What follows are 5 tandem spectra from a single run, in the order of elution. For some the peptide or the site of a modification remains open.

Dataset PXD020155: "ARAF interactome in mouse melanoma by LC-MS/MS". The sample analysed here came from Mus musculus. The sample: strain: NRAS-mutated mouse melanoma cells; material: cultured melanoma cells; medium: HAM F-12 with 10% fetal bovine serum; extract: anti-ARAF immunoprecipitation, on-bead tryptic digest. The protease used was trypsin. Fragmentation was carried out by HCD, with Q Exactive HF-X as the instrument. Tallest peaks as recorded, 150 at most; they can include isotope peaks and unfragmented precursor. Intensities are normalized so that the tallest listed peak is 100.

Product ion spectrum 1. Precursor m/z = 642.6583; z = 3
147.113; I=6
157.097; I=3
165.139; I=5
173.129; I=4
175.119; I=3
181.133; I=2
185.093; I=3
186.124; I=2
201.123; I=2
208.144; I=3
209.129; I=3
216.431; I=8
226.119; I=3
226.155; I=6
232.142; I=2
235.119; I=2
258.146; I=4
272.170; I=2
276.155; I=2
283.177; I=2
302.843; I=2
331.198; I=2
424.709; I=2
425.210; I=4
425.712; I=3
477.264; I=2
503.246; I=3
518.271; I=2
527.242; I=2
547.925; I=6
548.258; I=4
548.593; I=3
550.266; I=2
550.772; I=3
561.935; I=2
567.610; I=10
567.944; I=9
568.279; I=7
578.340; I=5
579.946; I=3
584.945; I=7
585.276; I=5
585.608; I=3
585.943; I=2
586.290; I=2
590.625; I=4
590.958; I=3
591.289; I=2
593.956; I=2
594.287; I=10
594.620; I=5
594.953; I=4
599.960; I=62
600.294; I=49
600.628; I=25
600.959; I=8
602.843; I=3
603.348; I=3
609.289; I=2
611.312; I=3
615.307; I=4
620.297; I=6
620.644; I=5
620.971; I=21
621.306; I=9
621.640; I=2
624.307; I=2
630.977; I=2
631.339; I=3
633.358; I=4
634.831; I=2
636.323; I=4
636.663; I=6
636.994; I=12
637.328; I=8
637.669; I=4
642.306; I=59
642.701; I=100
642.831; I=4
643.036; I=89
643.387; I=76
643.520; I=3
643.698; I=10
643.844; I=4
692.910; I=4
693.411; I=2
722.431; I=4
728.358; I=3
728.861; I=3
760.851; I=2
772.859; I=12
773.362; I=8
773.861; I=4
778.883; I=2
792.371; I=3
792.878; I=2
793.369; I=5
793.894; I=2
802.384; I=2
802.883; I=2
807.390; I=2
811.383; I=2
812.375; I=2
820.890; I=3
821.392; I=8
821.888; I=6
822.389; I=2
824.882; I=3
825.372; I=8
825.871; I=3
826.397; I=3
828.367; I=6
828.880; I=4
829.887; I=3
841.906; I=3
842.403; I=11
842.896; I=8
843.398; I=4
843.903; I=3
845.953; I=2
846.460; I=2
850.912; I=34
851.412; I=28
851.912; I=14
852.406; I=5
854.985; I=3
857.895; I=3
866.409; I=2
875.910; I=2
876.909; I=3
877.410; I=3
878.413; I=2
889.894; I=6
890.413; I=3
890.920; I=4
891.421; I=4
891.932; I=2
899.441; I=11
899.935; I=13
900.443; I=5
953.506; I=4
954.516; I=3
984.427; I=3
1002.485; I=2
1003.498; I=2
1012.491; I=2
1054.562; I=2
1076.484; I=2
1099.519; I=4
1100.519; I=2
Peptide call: unassigned

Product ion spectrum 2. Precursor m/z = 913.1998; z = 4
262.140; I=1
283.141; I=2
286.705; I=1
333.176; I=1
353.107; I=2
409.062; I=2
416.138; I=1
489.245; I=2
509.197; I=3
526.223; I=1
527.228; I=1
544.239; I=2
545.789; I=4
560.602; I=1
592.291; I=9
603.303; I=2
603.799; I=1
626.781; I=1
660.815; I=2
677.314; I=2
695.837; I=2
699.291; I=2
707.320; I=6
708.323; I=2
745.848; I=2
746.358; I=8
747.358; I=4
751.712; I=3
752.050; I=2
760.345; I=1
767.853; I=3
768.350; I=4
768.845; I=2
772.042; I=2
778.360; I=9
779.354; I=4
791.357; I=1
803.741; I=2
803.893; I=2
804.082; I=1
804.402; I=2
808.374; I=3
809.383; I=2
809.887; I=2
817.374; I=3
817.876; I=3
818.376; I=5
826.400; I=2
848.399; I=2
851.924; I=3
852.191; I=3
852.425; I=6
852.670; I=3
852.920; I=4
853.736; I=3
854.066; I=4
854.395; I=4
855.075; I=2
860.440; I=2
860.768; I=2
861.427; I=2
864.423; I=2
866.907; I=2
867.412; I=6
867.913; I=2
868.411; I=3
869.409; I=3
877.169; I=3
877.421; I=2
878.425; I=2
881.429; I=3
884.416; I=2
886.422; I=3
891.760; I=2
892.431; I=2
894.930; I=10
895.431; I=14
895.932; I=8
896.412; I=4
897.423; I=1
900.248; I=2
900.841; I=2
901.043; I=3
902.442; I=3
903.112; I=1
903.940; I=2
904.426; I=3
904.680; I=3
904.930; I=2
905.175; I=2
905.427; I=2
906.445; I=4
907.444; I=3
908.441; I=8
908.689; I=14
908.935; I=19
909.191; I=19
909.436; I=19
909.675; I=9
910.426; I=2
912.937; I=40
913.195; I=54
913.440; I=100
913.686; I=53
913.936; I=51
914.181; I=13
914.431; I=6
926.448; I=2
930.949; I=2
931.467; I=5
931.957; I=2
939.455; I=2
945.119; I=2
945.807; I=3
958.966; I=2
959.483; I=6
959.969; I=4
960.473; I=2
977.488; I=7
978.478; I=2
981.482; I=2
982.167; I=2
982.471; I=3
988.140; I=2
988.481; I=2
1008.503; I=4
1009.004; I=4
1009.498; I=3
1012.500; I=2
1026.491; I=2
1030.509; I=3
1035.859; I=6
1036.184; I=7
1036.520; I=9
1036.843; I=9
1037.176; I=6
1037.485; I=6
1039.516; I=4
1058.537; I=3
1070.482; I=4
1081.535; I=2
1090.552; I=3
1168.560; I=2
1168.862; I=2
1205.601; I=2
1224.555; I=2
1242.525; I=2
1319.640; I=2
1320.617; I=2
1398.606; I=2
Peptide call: EDGNKPGKEDGNGVHVVKPGDTVNDIAKAN[Deamidated]GTTADK with an M+1 precursor (0.35)
Ions assigned: y_2+ (262.14) | y_3+ (333.18) | y_6+ (592.29) | y_7+ (707.32) | y_8+ (778.36) | y_9+ (906.45) | y_10+ (977.49) | y_10++ (489.25) | y_11+ (1090.55) | y_11++ (545.79) | y_12+ (1205.60) | y_12++ (603.30) | y_13+ (1319.64) | y_18++ (894.93) | y_19++ (958.97) | y_20++ (1008.50) | y_26+++ (860.44) | y_31+++ (1035.86) | y_34++++ (851.92) | b_4+ (416.14) | b_5+ (544.24) | b_8+ (826.40) | b_10+ (1070.48) | b_15++ (767.85) | b_16++ (817.37) | b_17++ (866.91) | b_18++ (930.95) | b_25+++ (853.74) | b_29+++ (981.48) | y_8-H2O+ (760.35) | y_10-H2O+ (959.48) | y_18-NH3++ (886.42) | b_5-H2O+ (526.22) | b_16-H2O++ (808.37) | prec-H2O++++ (908.44) | prec-NH3++++ (908.69) | b_5-H2O+ isotope (527.23) | y_12++ isotope (603.80) | y_7+ isotope (708.32) | b_15++ isotope (768.35) | b_15++ 2nd isotope (768.85) | b_16++ isotope (817.88) | b_16++ 2nd isotope (818.38) | b_25+++ isotope (854.07) | b_25+++ 2nd isotope (854.40) | y_26+++ isotope (860.77) | b_17++ isotope (867.41) | b_17++ 2nd isotope (867.91) | b_17++ 3rd isotope (868.41) | y_18++ isotope (895.43) | y_18++ 2nd isotope (895.93) | y_9+ isotope (907.44) | prec-NH3++++ isotope (908.94) | prec-NH3++++ 2nd isotope (909.19) | prec-NH3++++ 3rd isotope (909.44) | y_20++ isotope (1009.00) | y_20++ 2nd isotope (1009.50)

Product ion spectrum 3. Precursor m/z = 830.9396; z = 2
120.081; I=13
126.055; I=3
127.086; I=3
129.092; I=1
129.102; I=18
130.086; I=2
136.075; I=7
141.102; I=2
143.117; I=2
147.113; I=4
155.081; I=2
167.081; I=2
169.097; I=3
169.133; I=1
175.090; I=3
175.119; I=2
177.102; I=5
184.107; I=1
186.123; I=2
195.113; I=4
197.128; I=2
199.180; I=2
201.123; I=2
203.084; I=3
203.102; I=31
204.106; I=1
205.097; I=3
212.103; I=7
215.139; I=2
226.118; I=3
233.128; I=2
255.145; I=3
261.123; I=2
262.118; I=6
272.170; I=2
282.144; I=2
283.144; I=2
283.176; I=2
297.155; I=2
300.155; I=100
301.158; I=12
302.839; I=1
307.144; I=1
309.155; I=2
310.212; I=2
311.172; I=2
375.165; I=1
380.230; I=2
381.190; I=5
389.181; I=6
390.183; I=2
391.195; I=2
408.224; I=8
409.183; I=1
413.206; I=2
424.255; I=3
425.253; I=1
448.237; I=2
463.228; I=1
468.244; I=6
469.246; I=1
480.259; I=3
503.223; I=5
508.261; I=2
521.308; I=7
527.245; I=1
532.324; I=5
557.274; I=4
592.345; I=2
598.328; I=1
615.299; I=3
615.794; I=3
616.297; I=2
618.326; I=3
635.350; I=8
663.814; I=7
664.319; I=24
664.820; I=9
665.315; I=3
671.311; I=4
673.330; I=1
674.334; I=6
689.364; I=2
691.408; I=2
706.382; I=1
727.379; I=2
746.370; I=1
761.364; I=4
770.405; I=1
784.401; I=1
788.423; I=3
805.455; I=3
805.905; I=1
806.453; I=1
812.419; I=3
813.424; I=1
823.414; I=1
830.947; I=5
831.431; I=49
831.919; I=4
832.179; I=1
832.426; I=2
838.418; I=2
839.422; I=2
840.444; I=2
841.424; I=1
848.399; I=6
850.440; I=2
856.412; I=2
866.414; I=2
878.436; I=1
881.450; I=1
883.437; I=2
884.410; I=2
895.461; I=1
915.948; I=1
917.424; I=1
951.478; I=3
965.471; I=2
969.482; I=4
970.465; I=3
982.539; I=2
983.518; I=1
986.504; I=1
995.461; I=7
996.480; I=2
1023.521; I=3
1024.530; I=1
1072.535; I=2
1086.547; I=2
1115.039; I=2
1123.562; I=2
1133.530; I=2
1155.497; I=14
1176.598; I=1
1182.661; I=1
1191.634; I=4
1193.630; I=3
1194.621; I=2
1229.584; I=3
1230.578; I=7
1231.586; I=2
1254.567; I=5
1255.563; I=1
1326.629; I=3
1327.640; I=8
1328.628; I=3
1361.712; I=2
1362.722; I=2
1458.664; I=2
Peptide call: AVPNPVINPYQPAPPS (0.50)
Ions assigned: y_2+ (203.10) | y_3+ (300.16) | y_5+ (468.24) | y_8+ (856.41) | y_9+ (970.47) | b_7+ (691.41) | b_8+ (805.46) | b_11+ (1193.63) | b_13+ (1361.71) | y_3-H2O+ (282.14) | b_8-NH3+ (788.42) | b_11-NH3+ (1176.60) | a_2+ (143.12) | int QPA (297.16) | int PNP (309.16) | int PVI (310.21) | int VPN (311.17) | int NPY (375.17) | int PYQ (389.18) | int VPNP (408.22) | int NPVI (424.26) | int NPYQ (503.22) | int PNPVI (521.31) | int PYQPA (557.27) | int PNPVIN (635.35) | Y immonium (136.08) | y_2+ isotope (204.11) | y_3+ isotope (301.16) | int PYQ isotope (390.18) | y_5+ isotope (469.25) | b_8+ isotope (806.45) | b_13+ isotope (1362.72)

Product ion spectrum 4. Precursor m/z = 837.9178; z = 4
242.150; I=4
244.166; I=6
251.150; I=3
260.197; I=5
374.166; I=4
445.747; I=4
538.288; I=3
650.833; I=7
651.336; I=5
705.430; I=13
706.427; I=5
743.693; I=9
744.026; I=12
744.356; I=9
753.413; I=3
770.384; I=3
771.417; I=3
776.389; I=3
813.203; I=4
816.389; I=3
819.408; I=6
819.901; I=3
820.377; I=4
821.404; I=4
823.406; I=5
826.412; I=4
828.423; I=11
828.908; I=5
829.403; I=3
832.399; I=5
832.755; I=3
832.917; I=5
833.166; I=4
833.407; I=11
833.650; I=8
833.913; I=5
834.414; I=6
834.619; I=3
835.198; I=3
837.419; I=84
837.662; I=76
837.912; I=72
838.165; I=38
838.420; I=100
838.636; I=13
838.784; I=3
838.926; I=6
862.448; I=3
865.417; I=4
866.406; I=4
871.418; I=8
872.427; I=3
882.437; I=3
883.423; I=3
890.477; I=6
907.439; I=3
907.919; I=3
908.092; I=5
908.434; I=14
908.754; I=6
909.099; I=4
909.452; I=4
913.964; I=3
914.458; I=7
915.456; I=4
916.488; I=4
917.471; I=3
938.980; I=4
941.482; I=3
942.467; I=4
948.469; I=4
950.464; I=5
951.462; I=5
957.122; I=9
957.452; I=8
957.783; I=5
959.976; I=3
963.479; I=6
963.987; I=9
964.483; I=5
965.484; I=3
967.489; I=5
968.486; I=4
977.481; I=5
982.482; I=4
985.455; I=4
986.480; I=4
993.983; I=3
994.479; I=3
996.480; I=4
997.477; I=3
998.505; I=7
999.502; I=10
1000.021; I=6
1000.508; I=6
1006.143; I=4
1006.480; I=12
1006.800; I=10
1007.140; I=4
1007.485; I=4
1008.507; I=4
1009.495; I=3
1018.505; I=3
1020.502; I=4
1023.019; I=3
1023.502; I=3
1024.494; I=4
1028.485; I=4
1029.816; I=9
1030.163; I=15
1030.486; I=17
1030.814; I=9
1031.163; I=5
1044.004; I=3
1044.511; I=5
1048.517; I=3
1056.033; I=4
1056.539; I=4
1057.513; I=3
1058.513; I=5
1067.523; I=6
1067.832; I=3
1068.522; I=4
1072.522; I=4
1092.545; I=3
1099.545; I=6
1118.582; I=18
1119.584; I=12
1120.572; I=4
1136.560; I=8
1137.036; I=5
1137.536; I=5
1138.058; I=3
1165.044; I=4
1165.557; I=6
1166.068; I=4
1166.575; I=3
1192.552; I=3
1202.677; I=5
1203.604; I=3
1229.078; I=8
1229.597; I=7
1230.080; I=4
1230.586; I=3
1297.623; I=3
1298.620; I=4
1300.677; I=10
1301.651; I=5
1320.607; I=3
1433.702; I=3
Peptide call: ISFIARDVTDNRAFGYVCGGEGQHQFFAIK with an M+2 precursor (0.15); ISFIARDVTDN[Deamidated]RAFGYVCGGEGQHQFFAIK with an M+1 precursor (0.15)
Ions assigned under the best match: y_2+ (260.20) | y_7+ (890.48) | y_7++ (445.75) | y_9++ (538.29) | y_20+++ (743.69) | b_10+ (1118.58) | b_16++ (913.96) | b_17++ (963.48) | b_21++ (1136.56) | b_22++ (1165.04) | b_23++ (1229.08) | b_24++ (1297.62) | b_24+++ (865.42) | b_25+++ (908.09) | b_26+++ (957.12) | b_27+++ (1006.14) | b_28+++ (1029.82) | b_29+++ (1067.52) | y_12-NH3+ (1301.65) | y_12-H2O++ (650.83) | y_15-H2O++ (833.41) | b_18-NH3++ (1006.48) | prec-H2O++++ (832.92) | prec-NH3++++ (833.17) | prec++++ (837.42) | y_12-H2O++ isotope (651.34) | y_20+++ isotope (744.03) | y_20+++ 2nd isotope (744.36) | y_15-H2O++ isotope (833.91) | y_15-H2O++ 2nd isotope (834.41) | prec++++ isotope (837.66) | prec++++ 2nd isotope (837.91) | prec++++ 3rd isotope (838.17) | b_25+++ isotope (908.43) | b_16++ isotope (914.46) | b_26+++ isotope (957.45) | b_26+++ 2nd isotope (957.78) | b_17++ isotope (963.99) | b_17++ 2nd isotope (964.48) | b_10+ isotope (1119.58)

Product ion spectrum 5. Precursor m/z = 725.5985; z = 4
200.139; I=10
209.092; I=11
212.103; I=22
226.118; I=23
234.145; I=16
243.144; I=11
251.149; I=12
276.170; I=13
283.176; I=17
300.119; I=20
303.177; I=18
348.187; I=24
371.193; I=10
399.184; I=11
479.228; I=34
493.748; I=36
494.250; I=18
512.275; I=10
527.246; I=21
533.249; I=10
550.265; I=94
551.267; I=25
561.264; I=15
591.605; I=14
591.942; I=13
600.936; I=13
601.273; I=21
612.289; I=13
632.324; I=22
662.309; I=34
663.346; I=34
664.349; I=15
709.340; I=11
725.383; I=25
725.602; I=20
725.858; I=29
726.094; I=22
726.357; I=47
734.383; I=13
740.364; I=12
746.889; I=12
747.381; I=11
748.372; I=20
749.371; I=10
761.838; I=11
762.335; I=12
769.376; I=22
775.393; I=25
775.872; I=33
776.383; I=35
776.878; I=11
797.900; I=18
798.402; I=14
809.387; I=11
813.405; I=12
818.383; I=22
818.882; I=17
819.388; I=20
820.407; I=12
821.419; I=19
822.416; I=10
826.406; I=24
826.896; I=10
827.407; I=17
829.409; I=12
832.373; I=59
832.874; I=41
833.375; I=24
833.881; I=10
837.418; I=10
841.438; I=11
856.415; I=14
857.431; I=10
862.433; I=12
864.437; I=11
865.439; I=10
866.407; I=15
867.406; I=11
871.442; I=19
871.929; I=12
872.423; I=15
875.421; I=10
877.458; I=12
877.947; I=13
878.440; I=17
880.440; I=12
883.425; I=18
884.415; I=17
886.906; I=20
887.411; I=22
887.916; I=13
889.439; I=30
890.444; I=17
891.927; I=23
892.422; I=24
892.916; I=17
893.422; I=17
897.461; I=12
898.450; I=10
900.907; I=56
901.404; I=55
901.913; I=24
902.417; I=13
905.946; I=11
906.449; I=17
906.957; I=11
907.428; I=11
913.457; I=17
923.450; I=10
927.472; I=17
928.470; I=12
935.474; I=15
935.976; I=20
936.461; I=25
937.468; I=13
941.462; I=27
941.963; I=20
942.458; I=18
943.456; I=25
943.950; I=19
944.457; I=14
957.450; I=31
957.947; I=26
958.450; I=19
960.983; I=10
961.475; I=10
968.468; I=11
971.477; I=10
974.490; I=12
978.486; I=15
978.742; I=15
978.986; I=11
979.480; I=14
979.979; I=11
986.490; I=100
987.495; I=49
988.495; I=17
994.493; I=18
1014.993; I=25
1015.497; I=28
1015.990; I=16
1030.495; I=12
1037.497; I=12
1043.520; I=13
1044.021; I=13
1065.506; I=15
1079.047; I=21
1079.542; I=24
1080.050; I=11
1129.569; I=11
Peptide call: FNKEQQNAFYEILHLPNLTEEQR with a calcium ion in place of two protons (+37.947 Da) (unlocalised) (0.40)
Ions assigned: y_2+ (303.18) | y_4+ (561.26) | y_5+ (662.31) | y_6+ (775.39) | y_7+ (889.44) | y_8+ (986.49) | y_8++ (493.75) | y_14++ (877.95) | b_13++ (832.37) | b_14++ (900.91) | b_14+++ (600.94) | b_15++ (957.45) | b_21+++ (866.41) | y_7-H2O+ (871.44) | y_7-NH3+ (872.42) | y_8-H2O+ (968.47) | y_16-NH3++ (978.49) | prec++++ (725.60) | y_8++ isotope (494.25) | b_14+++ isotope (601.27) | prec++++ isotope (725.86) | b_13++ isotope (832.87) | b_13++ 2nd isotope (833.38) | b_13++ 3rd isotope (833.88) | y_7+ isotope (890.44) | b_14++ isotope (901.40) | b_14++ 2nd isotope (901.91) | b_14++ 3rd isotope (902.42) | b_15++ isotope (957.95) | b_15++ 2nd isotope (958.45) | y_16-NH3++ isotope (978.99) | y_16-NH3++ 2nd isotope (979.48) | y_16-NH3++ 3rd isotope (979.98) | y_8+ isotope (987.50) | y_8+ 2nd isotope (988.50)